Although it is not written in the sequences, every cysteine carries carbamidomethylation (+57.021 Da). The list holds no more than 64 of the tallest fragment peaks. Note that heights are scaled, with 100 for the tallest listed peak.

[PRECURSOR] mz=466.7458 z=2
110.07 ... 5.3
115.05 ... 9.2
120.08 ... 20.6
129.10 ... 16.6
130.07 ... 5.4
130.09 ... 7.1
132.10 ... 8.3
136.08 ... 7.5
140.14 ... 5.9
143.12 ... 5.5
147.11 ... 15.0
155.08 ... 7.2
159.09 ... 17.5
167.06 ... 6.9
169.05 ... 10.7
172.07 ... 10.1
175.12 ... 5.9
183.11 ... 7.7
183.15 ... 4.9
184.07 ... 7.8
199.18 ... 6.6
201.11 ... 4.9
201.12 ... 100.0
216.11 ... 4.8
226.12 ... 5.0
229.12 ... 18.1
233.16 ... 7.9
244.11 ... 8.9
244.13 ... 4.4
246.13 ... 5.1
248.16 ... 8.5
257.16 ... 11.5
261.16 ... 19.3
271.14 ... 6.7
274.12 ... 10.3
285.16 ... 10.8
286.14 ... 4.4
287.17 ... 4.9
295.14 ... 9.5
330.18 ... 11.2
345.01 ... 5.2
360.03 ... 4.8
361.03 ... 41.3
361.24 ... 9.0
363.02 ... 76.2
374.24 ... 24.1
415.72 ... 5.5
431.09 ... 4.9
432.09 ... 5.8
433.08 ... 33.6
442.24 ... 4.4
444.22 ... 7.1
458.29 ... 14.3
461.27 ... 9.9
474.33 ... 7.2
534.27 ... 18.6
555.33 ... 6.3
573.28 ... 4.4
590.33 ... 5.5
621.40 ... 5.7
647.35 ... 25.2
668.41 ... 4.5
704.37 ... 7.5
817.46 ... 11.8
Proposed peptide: DLGWSK[+114.0429]L
Confidence: very high
Other candidates: n/a
PTMs: a diglycine remnant of ubiquitin on K6 | Molecular formula: C42H65N11O13 | Matched intensity: 30% | Backbone bonds with an ion: 6 of 6 | From protein: NADH:ubiquinone oxidoreductase intermediate-associated protein 30 (A0A0F7SLL3) | Protein positions: 265-271 | Order not fixed by the main ion series: none
What each peak is: y1 = 132.10, y2 = 374.24, y3 = 461.27, y4 = 647.35, y5 = 704.37, y6 = 817.46, b2 = 229.12, b3 = 286.14, a2 = 201.12, int(LGWS) = 444.22, int(GWSK[+114.0429]) = 573.28, Imm-W = 159.09

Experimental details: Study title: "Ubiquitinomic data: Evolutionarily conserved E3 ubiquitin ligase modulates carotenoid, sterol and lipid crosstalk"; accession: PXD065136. Species: Phaffia rhodozyma. Conditions of this sample: strain: CBS 6938; genotype: wild type; material: cells; time: 12 h culture; extract: K-ε-GG ubiquitin remnant peptide enrichment. Cleaved with trypsin. The fragmentation method was HCD, and the measurements were made on Q Exactive HF-X.